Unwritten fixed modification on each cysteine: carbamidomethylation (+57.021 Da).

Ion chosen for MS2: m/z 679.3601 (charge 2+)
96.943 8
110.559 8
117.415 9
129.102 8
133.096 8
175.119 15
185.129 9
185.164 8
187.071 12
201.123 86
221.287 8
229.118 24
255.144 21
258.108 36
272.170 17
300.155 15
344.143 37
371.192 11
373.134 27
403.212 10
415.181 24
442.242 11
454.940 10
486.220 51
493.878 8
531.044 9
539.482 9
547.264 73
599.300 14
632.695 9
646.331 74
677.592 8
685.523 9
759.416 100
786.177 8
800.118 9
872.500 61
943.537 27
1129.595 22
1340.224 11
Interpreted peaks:
m/z 759.416: y7
m/z 201.123: a2
m/z 646.331: y6
m/z 547.264: y5
m/z 872.500: y8
m/z 486.220: b5
m/z 344.143: b3
m/z 258.108: int(DAA)
m/z 943.537: y9
m/z 229.118: b2
m/z 415.181: b4
m/z 1129.595: y11
m/z 255.144: y2-NH3
m/z 272.170: y2
m/z 175.119: y1
m/z 300.155: int(IDA)
m/z 599.300: b6
m/z 187.071: int(DA)
m/z 371.192: int(IDAA)
m/z 403.212: y3
m/z 185.129: int(AI)
Possible sequences:
1) DIDAAILVGSMPR: 80%
2) DLDAAILVGSMPR: 15%
Observed mass: 1356.706 Da

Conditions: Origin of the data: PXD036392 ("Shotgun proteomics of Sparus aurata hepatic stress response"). This sample is of Sparus aurata origin. Recorded for this sample: material: liver; trial: hypoxia; time: 48 h. Protease used: trypsin. Instrument used: Q Exactive.